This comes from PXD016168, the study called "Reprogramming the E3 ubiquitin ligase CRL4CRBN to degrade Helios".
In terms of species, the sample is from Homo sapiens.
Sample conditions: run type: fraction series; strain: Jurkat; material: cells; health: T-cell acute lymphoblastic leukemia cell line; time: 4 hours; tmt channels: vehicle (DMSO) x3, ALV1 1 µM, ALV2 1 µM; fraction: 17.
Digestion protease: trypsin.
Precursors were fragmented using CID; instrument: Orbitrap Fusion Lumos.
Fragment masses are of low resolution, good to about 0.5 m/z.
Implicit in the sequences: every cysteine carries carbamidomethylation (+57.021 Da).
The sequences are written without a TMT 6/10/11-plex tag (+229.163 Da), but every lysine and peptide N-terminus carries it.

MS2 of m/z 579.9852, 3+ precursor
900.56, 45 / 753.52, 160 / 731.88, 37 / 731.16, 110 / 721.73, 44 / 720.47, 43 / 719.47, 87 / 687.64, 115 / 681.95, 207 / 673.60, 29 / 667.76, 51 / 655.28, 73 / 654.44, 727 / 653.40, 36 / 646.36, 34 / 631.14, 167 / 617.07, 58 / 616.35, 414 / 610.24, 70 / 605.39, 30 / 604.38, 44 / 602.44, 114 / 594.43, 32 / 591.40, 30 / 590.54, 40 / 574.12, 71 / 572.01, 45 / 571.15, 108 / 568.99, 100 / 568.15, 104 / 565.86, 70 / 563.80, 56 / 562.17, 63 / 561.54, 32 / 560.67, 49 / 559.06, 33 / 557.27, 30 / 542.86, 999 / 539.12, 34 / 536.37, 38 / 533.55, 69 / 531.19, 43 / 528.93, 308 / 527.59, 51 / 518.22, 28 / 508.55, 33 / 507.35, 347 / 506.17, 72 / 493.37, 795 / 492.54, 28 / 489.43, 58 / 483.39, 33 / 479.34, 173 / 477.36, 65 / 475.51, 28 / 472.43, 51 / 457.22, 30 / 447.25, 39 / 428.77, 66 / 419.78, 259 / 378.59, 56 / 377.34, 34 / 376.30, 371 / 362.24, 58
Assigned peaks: y1 at 376.30, y2 at 507.35, y3 at 654.44, y4 at 753.52, y5 at 900.56, b3 at 594.43, b5^2 at 419.78, b6^2 at 493.37, b7^2 at 542.86, b8^2 at 616.35, b9^2 at 681.95, y3+i at 655.28
Leading candidate: NLHEDFVFMK (very high, 99%)
Modifications: only the fixed ones; Monoisotopic mass: 1736.9326 Da; Bond coverage: 6 of 9; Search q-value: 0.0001; Protein: CD40 ligand (CD40LG, P29965); Species: Homo sapiens; Order not fixed by the main ion series: N1-H3, E4-D5